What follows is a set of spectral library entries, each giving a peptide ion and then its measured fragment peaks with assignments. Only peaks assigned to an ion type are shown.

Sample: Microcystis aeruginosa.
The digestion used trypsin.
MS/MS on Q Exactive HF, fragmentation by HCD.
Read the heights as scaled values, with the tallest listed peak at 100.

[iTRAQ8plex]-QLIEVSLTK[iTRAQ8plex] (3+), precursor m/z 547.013
101.071 [5] [imm(Q)]
102.055 [16] [imm(E)]
267.679 [5] [y2-H2O++]
305.209 [25] [tag ion]
324.224 [6] [y3-H2O++]
367.738 [10] [y4-H2O++]
405.273 [8] [a1]
433.269 [100] [b1]
451.315 [37] [y1]
518.359 [12] [a2]
534.357 [10] [y2-H2O]
552.363 [11] [y2]
659.438 [28] [b3]
734.470 [19] [y4-H2O]
788.480 [39] [b4]
833.538 [6] [y5-H2O]
ID confidence: 95%

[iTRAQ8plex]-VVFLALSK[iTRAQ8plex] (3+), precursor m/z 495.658
201.123 [2] [internal LS]
233.164 [5] [internal FL-CO]
261.159 [3] [internal FL]
305.209 [20] [tag ion]
376.282 [11] [a1]
404.277 [100] [b1]
451.315 [40] [y1]
475.354 [4] [a2]
503.345 [58] [b2]
538.346 [43] [y2]
622.419 [10] [a3]
650.414 [60] [b3]
722.464 [6] [y4]
763.498 [17] [b4]
834.534 [10] [b5]
ID confidence: 99%

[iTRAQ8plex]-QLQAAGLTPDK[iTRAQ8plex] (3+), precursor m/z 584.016
101.071 [13] [imm(Q)]
305.209 [27] [tag ion]
332.201 [21] [y3++]
433.268 [43] [b1]
451.316 [100] [y1]
546.352 [15] [b2]
566.341 [15] [y2]
663.392 [28] [y3]
674.411 [19] [b3]
745.447 [13] [b4]
816.487 [9] [b5]
873.506 [26] [b6]
ID confidence: 99%

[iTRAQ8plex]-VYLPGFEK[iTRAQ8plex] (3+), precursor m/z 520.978
102.055 [6] [imm(E)]
136.076 [54] [imm(Y)]
302.150 [11] [internal PGF]
305.209 [30] [tag ion]
376.284 [13] [a1]
404.278 [100] [b1]
441.253 [11] [y5++]
451.315 [73] [y1]
539.342 [17] [a2]
562.348 [8] [y2-H2O]
567.347 [63] [b2]
580.358 [17] [y2]
652.421 [9] [a3]
727.423 [8] [y3]
784.449 [17] [y4]
881.501 [8] [y5]
ID confidence: 99%

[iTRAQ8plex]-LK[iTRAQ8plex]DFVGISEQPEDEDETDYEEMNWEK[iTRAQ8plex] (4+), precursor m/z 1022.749
102.055 [13] [imm(E)]
104.053 [19] [imm(M)]
136.076 [100] [imm(Y)]
159.092 [49] [imm(W)]
217.081 [8] [internal SE]
227.102 [14] [internal PE]
241.081 [7] [internal EE-H2O]
245.077 [23] [internal ED]
259.092 [17] [internal EE]
293.112 [23] [internal YE]
305.209 [22] [tag ion]
342.129 [28] [internal PED]
418.295 [22] [b1]
451.314 [95] [y1]
483.312 [44] [b3++]
556.847 [23] [b4++]
562.342 [16] [y2-H2O]
580.358 [69] [y2]
586.197 [30] [internal PEDED]
606.381 [39] [b5++]
634.893 [60] [b6++]
691.437 [40] [b7++]
725.943 [16] [b8-H2O++]
734.950 [18] [b8++]
766.434 [34] [y3]
790.465 [16] [b9-H2O++]
799.473 [31] [b9++]
863.500 [99] [b10++]
880.475 [22] [y4]
965.622 [28] [b3]
1011.516 [24] [y5]
1034.053 [18] [b13++]
1098.572 [8] [b14++]
1211.753 [8] [b5]
1328.643 [13] [b18++]
ID confidence: 99%

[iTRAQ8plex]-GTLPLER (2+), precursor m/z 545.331
102.055 [4] [imm(E)]
112.087 [11] [imm(R-NH3)]
157.108 [3] [y1-H2O]
158.092 [14] [y1-NH3]
175.119 [100] [y1]
183.149 [14] [internal LP-CO]
211.144 [19] [internal LP]
287.133 [10] [y2-NH3]
304.161 [4] [y2]
340.188 [15] [internal PLE]
362.231 [19] [b1]
445.272 [13] [b2-H2O]
463.279 [28] [b2]
496.288 [3] [y4-H2O]
497.271 [31] [y4-NH3]
514.299 [27] [y4]
536.325 [8] [prec-H2O++]
548.366 [11] [a3]
558.355 [8] [b3-H2O]
576.362 [41] [b3]
627.381 [8] [y5]
728.427 [8] [y6]
915.533 [3] [b6]
ID confidence: 98%